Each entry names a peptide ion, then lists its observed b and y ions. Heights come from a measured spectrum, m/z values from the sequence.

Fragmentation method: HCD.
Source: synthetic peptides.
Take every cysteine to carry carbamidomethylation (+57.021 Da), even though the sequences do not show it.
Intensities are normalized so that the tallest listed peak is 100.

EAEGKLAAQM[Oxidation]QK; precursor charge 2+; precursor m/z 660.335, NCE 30
147.113 8 y1
201.087 9 b2
275.171 6 y2
330.130 4 b3
422.207 10 y3
467.263 2 y8 2+
495.774 14 y9 2+
515.246 6 b5
550.265 7 y4
560.295 19 y10 2+
595.814 11 y11 2+
621.302 23 y5
628.330 100 b6
692.340 37 y6
699.367 8 b7
770.404 2 b8
805.424 36 y7
898.463 2 b9
933.519 2 y8
990.540 11 y9
1045.498 3 b10
1119.583 3 y10
1173.557 2 b11

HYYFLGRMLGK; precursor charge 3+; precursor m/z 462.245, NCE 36
147.113 96 y1
204.134 36 y2
301.130 100 b2
464.193 31 b3
469.238 45 b7 2+
611.261 11 b4
661.381 65 y6
774.465 46 y7
921.534 52 y8

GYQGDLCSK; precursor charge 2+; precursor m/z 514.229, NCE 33
147.113 62 y1
221.092 29 b2
234.145 32 y2
340.158 7 y6 2+
394.175 54 y3
622.286 19 y5
679.308 100 y6
807.367 30 y7

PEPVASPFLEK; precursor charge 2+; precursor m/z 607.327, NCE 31
147.113 7 y1
227.103 51 b2
276.155 6 y2
324.155 4 b3
389.239 5 y3
423.224 3 b4
494.279 64 y9 2+
536.308 1 y4
581.293 1 b6
633.361 33 y5
720.393 22 y6
791.430 60 y7
825.414 1 b8
890.498 16 y8
987.551 100 y9
1116.594 3 y10

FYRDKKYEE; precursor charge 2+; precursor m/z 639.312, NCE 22
277.103 9 y2
419.732 5 b6 2+
440.166 20 y3
467.240 5 b3
501.264 19 b7 2+
565.777 100 y8 2+
565.785 100 b8 2+
568.261 11 y4
582.267 24 b4
696.356 22 y5
710.362 15 b5
811.383 4 y6
838.457 31 b6
1001.520 16 b7

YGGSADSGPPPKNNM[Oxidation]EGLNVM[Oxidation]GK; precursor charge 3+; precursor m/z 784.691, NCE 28
221.092 35 b2
278.114 21 b3
351.170 37 y3
365.146 27 b4
436.183 15 b5
551.210 33 b6
564.281 22 y5
695.263 21 b8
732.353 35 y13 2+
734.387 51 y7
780.879 36 y14 2+
829.405 100 y15 2+
857.916 61 y16 2+
901.432 31 y17 2+
958.946 56 y18 2+

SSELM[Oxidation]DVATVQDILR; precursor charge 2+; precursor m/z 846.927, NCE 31
175.071 5 b2
175.119 11 y1
288.203 9 y2
304.114 20 b3
401.287 13 y3
417.198 13 b4
516.314 10 y4
564.233 4 b5
644.373 23 y5
679.260 9 b6
695.374 1 y12 2+
743.441 21 y6
778.329 4 b7
844.489 50 y7
915.526 100 y8
1014.594 24 y9
1129.621 41 y10
1276.657 18 y11
1389.741 1 y12

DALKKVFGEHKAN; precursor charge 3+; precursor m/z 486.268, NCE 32
133.061 50 y1
187.071 100 b2
204.098 11 y2
235.130 19 y4 2+
299.651 5 y5 2+
300.155 16 b3
328.162 21 y6 2+
328.211 6 b6 2+
332.193 39 y3
401.696 39 y7 2+
401.745 8 b7 2+
428.250 8 b4
430.255 6 b8 2+
469.252 56 y4
494.777 5 b9 2+
515.277 49 y9 2+
556.345 19 b5
563.306 23 b10 2+
579.325 84 y10 2+
598.294 10 y5
627.354 54 b11 2+
635.867 63 y11 2+
655.316 53 y6
655.414 19 b6
662.872 30 b12 2+
671.385 10 y12 2+
802.384 34 y7
901.453 21 y8
988.546 3 b9
1029.548 12 y9

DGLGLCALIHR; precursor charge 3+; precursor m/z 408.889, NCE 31
173.056 11 b2
175.119 74 y1
305.195 7 y5 2+
312.178 66 y2
385.211 51 y6 2+
425.262 94 y3
470.263 42 y8 2+
538.346 90 y4
609.383 88 y5
769.414 100 y6

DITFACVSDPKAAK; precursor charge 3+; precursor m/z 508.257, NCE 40
147.113 31 y1
218.150 9 y2
229.118 27 b2
257.671 11 y5 2+
289.187 20 y3
330.166 5 b3
417.282 7 y4
488.250 10 y9 2+
514.335 100 y5
523.769 5 y10 2+
629.362 7 y6
716.394 31 y7
815.462 19 y8
975.493 9 y9
1046.530 12 y10

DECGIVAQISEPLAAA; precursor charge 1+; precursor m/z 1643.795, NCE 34
232.129 4 y3
245.077 10 b2
405.107 21 b3
442.266 60 y5
462.129 63 b4
575.213 100 b5
674.281 51 b6
745.319 43 b7
873.377 30 b8
986.461 20 b9

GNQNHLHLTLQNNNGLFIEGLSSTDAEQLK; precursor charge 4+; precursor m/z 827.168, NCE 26
147.113 18 y1
260.197 7 y2
552.605 10 b15 3+
588.335 6 y5
639.315 6 y12 2+
639.322 6 b17 3+
703.362 28 y6
804.410 34 y7
805.744 15 b22 3+
828.404 70 b15 2+
884.945 87 b16 2+
891.442 56 y8
958.480 100 b17 2+
978.474 83 y9
1015.022 41 b18 2+
1015.507 41 b9
1079.543 16 b19 2+
1108.054 58 b20 2+
1148.579 36 y11
1277.622 28 y12

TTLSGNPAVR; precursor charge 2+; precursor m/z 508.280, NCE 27
203.103 32 b2
274.187 1 y2
278.664 1 y5 2+
316.187 2 b3
345.224 1 y3
403.219 3 b4
407.233 10 y8 2+
442.277 19 y4
457.756 3 y9 2+
460.240 1 b5
556.320 5 y5
574.283 1 b6
613.342 36 y6
700.374 100 y7
813.458 80 y8
841.441 1 b9
914.505 3 y9

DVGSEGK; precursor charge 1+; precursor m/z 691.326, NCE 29
204.134 8 y2
272.124 5 b3
333.177 19 y3
359.156 6 b4
420.209 7 y4
477.230 50 y5
488.199 18 b5
545.220 7 b6
576.299 100 y6